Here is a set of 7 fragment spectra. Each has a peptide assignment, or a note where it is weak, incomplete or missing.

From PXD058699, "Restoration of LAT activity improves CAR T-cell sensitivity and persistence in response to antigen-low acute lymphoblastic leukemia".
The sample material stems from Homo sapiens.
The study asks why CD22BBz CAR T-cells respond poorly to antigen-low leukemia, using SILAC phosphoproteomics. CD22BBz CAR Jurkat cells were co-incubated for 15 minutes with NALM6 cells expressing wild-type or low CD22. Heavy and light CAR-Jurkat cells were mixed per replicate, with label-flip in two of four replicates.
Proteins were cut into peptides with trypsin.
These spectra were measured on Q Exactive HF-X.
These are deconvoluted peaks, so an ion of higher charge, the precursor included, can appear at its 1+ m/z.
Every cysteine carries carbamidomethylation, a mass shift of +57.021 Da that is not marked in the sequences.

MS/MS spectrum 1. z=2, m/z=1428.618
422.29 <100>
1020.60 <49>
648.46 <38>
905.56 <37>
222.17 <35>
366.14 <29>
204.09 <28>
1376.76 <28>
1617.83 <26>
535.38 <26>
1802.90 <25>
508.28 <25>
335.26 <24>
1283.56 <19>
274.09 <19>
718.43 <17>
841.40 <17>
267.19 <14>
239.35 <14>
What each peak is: 222.17 = y2 +AK[Label:2H(4)] | 335.26 = y3 +L | 422.29 = y4 +S | 535.38 = y5 +L | 648.46 = y6 +L | 905.56 = y8 +QE | 1020.60 = y9 +D | 1376.76 = y12 +ENL | 1617.83 = y15-98 | 841.40 = b8-98
Rank 1: VVIDS[Phospho]DTEDSGS[Phospho]DENLDQELLSLAK[Label:2H(4)]
Confidence: outside chance, 25%
Lower-ranked matches: VVIDS[Phospho]DTEDS[Phospho]GSDENLDQELLSLAK[Label:2H(4)] - outside chance, 20%; VVIDSDTEDS[Phospho]GS[Phospho]DENLDQELLSLAK[Label:2H(4)] - outside chance, 15%; VVIDSDT[Phospho]EDSGS[Phospho]DENLDQELLSLAK[Label:2H(4)] - outside chance, 15%

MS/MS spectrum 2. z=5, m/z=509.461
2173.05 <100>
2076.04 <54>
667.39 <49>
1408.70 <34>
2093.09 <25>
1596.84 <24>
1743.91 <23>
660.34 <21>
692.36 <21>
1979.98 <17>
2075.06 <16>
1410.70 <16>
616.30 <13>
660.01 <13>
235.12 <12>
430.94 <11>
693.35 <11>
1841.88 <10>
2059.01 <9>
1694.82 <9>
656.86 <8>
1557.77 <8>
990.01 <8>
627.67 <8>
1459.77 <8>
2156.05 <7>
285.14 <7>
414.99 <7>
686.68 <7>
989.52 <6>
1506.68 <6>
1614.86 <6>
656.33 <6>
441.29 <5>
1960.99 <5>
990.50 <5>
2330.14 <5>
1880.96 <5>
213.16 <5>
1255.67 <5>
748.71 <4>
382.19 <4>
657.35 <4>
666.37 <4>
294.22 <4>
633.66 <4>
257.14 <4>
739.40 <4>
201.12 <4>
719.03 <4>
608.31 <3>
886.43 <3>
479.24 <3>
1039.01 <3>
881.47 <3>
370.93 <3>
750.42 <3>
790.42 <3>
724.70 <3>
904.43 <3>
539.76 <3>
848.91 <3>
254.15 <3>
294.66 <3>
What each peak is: 294.22 = y2 +LR[Label:13C(6)] | 441.29 = y3 +F | 667.39 = y5 +PE | 1410.70 = y11 | 1557.77 = y12 +F | 1694.82 = y13 +H | 1841.88 = y14 +F | 2173.05 = y17 +PPH | 748.71 = y18(3+) +A | 213.16 = b2 +VL | 750.42 = y6-98 | 656.86 = y11-98(2+) | 1459.77 = y12-98 | 1596.84 = y13-98 | 1743.91 = y14-98 | 1880.96 = y15-98 | 989.52 = y16-98(2+) | 2075.06 = y17-98 | 2156.05 = y17-17 | 201.12 = int LS | 235.12 = int PH | 257.14 = int HF-28 | 285.14 = int HF | 382.19 = int PHF | 479.24 = int PPHF | 616.30 = int PPHFH
Rank 1: VLSAPPHFHFGQTNR[Label:13C(6)]T[Phospho]PEFLR[Label:13C(6)]
Confidence: probable, 85%
Lower-ranked matches: VLSAPPHFHFGQT[Phospho]NR[Label:13C(6)]TPEFLR[Label:13C(6)] - outside chance, 15%
Protein match: Elongation factor 1-gamma (EEF1G, P26641) | Organism: Homo sapiens | Order taken from the database: V1-L2, P5-H7, G11-T16, P17-E18, L20-R21

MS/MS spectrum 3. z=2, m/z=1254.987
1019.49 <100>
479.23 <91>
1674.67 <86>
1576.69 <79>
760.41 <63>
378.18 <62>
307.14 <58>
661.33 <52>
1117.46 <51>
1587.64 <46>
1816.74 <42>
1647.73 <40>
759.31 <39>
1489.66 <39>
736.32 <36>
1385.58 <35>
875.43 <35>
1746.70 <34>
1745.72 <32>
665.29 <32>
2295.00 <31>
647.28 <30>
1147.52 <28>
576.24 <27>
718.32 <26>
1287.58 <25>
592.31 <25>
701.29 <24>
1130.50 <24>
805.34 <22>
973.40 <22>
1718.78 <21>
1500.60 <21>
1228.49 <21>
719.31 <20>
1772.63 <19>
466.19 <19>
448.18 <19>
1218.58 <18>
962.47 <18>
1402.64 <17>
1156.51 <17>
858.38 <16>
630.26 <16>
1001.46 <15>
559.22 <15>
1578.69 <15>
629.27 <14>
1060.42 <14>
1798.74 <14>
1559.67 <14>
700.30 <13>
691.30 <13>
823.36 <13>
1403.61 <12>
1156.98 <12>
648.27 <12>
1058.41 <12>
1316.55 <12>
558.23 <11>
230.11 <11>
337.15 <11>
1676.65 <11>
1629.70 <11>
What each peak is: 307.14 = y2 +CK | 378.18 = y3 +A | 479.23 = y4 +T | 592.31 = y5 +L | 759.31 = y6 +S[Phospho] | 858.38 = y7 +V | 973.40 = y8 +D | 1117.46 = y10 +GS | 1316.55 = y12 +AQ | 1772.63 = y16 | 466.19 = b5 | 665.29 = b7 +QA | 736.32 = b8 +A | 823.36 = b9 +S | 661.33 = y6-98 | 760.41 = y7-98 | 875.43 = y8-98 | 962.47 = y9-98 | 1019.49 = y10-98 | 1228.49 = y11-17 | 1218.58 = y12-98 | 1385.58 = y13-98 | 1500.60 = y14-98 | 1587.64 = y15-98 | 1674.67 = y16-98 | 1745.72 = y17-98 | 1816.74 = y18-98 | 448.18 = b5-18 | 576.24 = b6-18 | 647.28 = b7-18 | 718.32 = b8-18 | 719.31 = b8-17 | 805.34 = b9-18 | 230.11 = int TQ
Rank 1: GGSYTQAASSDS[Phospho]AQGSDVS[Phospho]LTACK via the M+1 peak
Confidence: probable, 90%
Lower-ranked matches: GGSYTQAASS[Phospho]DSAQGSDVS[Phospho]LTACK via the M+1 peak - outside chance, 10%
Protein match: HLA class I histocompatibility antigen, A alpha chain (HLA-A, P04439) | Organism: Homo sapiens | Order taken from the database: G1-T5, Q6-A7, S10-S12, A13-Q14, G15-S16, C23-K24

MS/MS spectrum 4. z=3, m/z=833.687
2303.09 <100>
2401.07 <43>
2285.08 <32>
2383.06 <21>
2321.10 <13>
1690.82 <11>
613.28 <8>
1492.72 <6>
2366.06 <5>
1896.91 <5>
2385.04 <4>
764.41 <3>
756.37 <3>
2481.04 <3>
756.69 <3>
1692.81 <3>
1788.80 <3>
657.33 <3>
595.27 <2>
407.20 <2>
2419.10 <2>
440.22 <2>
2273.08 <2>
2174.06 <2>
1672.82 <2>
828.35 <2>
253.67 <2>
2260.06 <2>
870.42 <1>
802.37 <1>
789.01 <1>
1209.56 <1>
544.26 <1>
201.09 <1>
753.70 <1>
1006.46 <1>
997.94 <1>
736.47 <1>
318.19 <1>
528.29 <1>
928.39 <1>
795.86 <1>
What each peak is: 253.67 = y3(2+) +R[Label:13C(6)]YR[Label:13C(6)] | 318.19 = y4(2+) +E | 764.41 = y5 +E | 440.22 = y6(2+) +D | 795.86 = y12(2+) | 1788.80 = y14 +PT | 407.20 = b3 +ER[Label:13C(6)]D | 544.26 = b4 +H | 1209.56 = y9-98 | 1492.72 = y12-98 | 1690.82 = y14-98 | 997.94 = y16-98(2+) | 613.28 = b5-98
Rank 1: ER[Label:13C(6)]DHS[Phospho]PTPSVFNS[Phospho]DEER[Label:13C(6)]YR[Label:13C(6)]
Confidence: favoured, 65%
Lower-ranked matches: ER[Label:13C(6)]DHS[Phospho]PTPS[Phospho]VFNSDEER[Label:13C(6)]YR[Label:13C(6)] - outside chance, 20%
Protein match: Pre-mRNA 3'-end-processing factor FIP1 (FIP1L1, Q6UN15) | Organism: Homo sapiens

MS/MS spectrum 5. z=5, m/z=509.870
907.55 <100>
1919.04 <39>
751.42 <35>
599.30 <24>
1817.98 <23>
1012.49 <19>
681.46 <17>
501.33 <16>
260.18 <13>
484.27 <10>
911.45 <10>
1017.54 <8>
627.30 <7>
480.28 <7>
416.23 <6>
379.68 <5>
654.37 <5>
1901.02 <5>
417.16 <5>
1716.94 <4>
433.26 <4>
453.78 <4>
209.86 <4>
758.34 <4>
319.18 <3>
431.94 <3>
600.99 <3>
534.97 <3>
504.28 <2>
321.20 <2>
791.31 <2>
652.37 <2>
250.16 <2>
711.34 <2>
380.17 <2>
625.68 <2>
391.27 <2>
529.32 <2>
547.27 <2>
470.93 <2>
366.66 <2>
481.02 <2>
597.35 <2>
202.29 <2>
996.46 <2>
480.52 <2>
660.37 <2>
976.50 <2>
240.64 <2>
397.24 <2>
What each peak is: 391.27 = y3 +PLR[Label:13C(6)] | 681.46 = y5 +QR[Label:13C(6)] | 907.55 = y7 +PE | 652.37 = y11(2+) | 534.97 = y13(3+) +HR[Label:13C(6)] | 1716.94 = y14 +N | 1817.98 = y15 +T | 1919.04 = y16 +T | 250.16 = b2 +SR[Label:13C(6)] | 417.16 = b3 +S[Phospho] | 627.30 = b5 +PI | 397.24 = y6-17(2+) | 1901.02 = y16-18 | 319.18 = b3-98 | 416.23 = b4-98 | 529.32 = b5-98 | 599.30 = a5 | 260.18 = int R[Label:13C(6)]P | 501.33 = int QR[Label:13C(6)]PL
Rank 1: SR[Label:13C(6)]S[Phospho]PITTNHR[Label:13C(6)]PSPDPEQR[Label:13C(6)]PLR[Label:13C(6)]
Confidence: probable, 95%
Protein match: Transcription factor ETV6 (ETV6, P41212) | Organism: Homo sapiens | Order taken from the database: S1-R2, P4-I5, H9-R10, P11-D14, P15-E16, Q17-R18, P19-R21

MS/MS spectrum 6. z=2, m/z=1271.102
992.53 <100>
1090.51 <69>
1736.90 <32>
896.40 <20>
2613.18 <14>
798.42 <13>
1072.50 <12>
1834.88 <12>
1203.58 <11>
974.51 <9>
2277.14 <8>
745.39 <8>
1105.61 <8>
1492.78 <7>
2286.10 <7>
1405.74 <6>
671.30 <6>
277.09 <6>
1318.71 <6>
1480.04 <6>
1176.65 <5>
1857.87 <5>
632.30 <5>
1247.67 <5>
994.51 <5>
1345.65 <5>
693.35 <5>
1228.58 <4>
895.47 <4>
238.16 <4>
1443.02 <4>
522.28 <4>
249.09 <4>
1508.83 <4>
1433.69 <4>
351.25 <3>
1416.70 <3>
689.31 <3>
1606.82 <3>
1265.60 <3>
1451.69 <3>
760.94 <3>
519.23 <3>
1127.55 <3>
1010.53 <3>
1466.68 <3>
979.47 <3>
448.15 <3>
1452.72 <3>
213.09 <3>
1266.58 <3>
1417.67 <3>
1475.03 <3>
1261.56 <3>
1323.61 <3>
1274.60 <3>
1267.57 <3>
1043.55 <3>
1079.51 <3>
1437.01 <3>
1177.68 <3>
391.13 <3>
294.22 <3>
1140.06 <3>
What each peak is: 238.16 = y2 +GR[Label:13C(6)] | 351.25 = y3 +L | 896.40 = y8 | 1090.51 = y10 +PP | 1203.58 = y11 +L | 1274.60 = y12 +A | 1345.65 = y13 +A | 1416.70 = y14 +A | 1834.88 = y18 | 1267.57 = b14 | 1451.69 = b16 +AL | 798.42 = y8-98 | 895.47 = y9-98 | 992.53 = y10-98 | 1072.50 = y10-18 | 1105.61 = y11-98 | 1176.65 = y12-98 | 1247.67 = y13-98 | 1318.71 = y14-98 | 1405.74 = y15-98 | 1492.78 = y16-98 | 1736.90 = y18-98 | 689.31 = b8-18 | 1433.69 = b16-18
Rank 1: VSSSSGTTPFSSAAALPPGSYAS[Phospho]LGR[Label:13C(6)]
Confidence: uncertain, 60%
Lower-ranked matches: VSSSSGTTPFSSAAALPPGS[Phospho]YASLGR[Label:13C(6)] - outside chance, 30%
Protein match: CLIP-associating protein 1 (CLASP1, Q7Z460) | Organism: Homo sapiens

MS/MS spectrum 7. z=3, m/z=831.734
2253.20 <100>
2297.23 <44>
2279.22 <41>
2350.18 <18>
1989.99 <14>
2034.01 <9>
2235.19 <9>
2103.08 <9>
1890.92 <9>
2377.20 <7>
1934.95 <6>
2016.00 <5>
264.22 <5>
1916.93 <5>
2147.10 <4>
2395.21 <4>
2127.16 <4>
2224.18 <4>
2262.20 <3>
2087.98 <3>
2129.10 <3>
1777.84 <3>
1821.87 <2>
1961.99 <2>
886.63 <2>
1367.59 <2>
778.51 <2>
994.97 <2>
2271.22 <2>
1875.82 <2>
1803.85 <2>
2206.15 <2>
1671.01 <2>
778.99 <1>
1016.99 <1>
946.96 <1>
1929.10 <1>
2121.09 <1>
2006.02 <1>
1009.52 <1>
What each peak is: 264.22 = y2 +LK[Label:2H(4)] | 886.63 = y8 | 1671.01 = y14 | 1929.10 = y16 +EE | 2127.16 = y18-98
Rank 1: T[Phospho]SS[Phospho]EEEDSR[Label:13C(6)]R[Label:13C(6)]EEPSLLLVLK[Label:2H(4)]
Confidence: outside chance, 30%
Lower-ranked matches: T[Phospho]S[Phospho]SEEEDSR[Label:13C(6)]R[Label:13C(6)]EEPSLLLVLK[Label:2H(4)] - outside chance, 25%; TS[Phospho]S[Phospho]EEEDSR[Label:13C(6)]R[Label:13C(6)]EEPSLLLVLK[Label:2H(4)] - outside chance, 20%